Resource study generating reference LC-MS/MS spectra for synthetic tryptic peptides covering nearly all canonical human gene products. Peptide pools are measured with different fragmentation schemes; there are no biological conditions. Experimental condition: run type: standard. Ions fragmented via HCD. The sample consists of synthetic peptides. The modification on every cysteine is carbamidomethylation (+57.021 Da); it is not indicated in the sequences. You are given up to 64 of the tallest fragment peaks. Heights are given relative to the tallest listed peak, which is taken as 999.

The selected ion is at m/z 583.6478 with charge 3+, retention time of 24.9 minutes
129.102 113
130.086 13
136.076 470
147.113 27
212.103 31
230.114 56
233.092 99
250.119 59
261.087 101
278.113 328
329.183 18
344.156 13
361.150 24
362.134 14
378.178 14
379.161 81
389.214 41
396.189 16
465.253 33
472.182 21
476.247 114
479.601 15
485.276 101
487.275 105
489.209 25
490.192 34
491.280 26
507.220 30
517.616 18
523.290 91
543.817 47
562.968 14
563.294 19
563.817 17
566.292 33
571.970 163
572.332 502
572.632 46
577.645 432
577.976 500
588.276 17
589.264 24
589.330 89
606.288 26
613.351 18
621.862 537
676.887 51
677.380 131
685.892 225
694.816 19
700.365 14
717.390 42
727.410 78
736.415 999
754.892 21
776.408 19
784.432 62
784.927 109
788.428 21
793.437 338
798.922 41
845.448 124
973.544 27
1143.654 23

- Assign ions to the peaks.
  y1 at 147.113 | y4 at 389.214 | y5 at 476.247 | y6 at 589.330 | y7 at 717.390 | y8 at 788.428 | y9 at 845.448 | y10 at 973.544 | y10++ at 487.275 | y11++ at 543.817 | y12 at 1143.654 | y12++ at 572.332 | y13++ at 621.862 | y14++ at 685.892 | y15++ at 736.415 | y15+++ at 491.280 | y16++ at 793.437 | b2 at 278.113 | b3 at 379.161 | b4 at 507.220 | b5 at 606.288 | y1-H2O at 129.102 | y1-NH3 at 130.086 | y5-NH3++ at 230.114 | y7-NH3 at 700.365 | y12-NH3++ at 563.817 | y13-NH3++ at 613.351 | y14-H2O++ at 676.887 | y14-NH3++ at 677.380 | y15-H2O++ at 727.410 | y16-H2O++ at 784.432 | y16-NH3++ at 784.927 | b2-NH3 at 261.087 | b3-H2O at 361.150 | b3-NH3 at 362.134 | b4-H2O at 489.209 | b4-NH3 at 490.192 | b5-H2O at 588.276 | b5-NH3 at 589.264 | a2 at 250.119 | precursor-H2O+++ at 577.645 | precursor-NH3+++ at 577.976 | TQV internal at 329.183 | NTQ internal at 344.156 | imm Y at 136.076

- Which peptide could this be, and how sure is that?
  1. YNTQVGLKGAQLSGGQK: secure, 99%